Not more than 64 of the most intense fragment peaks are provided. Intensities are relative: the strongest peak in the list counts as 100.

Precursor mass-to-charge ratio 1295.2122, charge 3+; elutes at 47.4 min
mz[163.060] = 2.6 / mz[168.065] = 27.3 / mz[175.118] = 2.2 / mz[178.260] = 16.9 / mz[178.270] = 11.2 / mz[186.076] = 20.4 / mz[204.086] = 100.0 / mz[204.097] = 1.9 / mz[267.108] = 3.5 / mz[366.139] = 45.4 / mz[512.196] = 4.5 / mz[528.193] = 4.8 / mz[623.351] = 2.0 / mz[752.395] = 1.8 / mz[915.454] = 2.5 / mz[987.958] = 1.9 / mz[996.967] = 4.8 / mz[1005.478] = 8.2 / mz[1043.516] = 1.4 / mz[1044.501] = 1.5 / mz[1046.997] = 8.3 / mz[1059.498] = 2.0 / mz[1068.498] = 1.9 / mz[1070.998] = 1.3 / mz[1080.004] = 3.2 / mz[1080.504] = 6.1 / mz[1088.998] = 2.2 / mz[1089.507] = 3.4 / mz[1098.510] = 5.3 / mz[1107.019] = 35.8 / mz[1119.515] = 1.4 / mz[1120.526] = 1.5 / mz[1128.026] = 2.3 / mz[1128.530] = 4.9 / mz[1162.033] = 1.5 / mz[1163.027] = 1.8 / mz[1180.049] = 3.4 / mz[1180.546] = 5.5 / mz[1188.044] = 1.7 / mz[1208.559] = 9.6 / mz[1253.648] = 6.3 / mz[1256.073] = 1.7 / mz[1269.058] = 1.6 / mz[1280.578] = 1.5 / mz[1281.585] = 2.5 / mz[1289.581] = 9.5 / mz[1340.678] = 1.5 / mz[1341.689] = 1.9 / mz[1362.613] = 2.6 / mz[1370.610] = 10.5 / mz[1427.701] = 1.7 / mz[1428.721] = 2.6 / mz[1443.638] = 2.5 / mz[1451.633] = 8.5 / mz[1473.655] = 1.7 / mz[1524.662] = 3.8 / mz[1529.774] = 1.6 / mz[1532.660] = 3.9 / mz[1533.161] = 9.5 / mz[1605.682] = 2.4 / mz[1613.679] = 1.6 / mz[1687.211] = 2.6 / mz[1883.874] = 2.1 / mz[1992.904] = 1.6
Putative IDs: {"HENTTSSPIQYEFSLTR, glycosylated (about 1874 Da of glycan, composition uncertain)": "high, 90%"}
Observed mass: 3882.615 Da
Peak assignments: 175.118 [y1] | 623.351 [y5] | 752.395 [y6] | 915.454 [y7] | 1043.516 [y8] | 1253.648 [y10] | 1340.678 [y11] | 1427.701 [y12] | 267.108 [b2] | 168.065 [HexNAc-2H2O] | 186.076 [HexNAc-H2O] | 204.086 [HexNAc] | 366.139 [HexHexNAc] | 512.196 [HexHexNAcFuc] | 528.193 [Hex2HexNAc] | 1005.478 [Y0++] | 1107.019 [Y1++] | 1180.049 [Y1+Fuc++] | 1208.559 [Y2++] | 1281.585 [Y2+Fuc++] | 1289.581 [Y3++] | 1451.633 [Y5++] | 1180.546 [Y1+Fuc++ isotope] | 1341.689 [y11 isotope]

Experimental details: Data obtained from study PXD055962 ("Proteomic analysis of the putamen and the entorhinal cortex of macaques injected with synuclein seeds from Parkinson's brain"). Recorded for this sample: organism: Papio (baboon). Proteolysis: trypsin. Instrument: Orbitrap Fusion Lumos (fragmentation by HCD).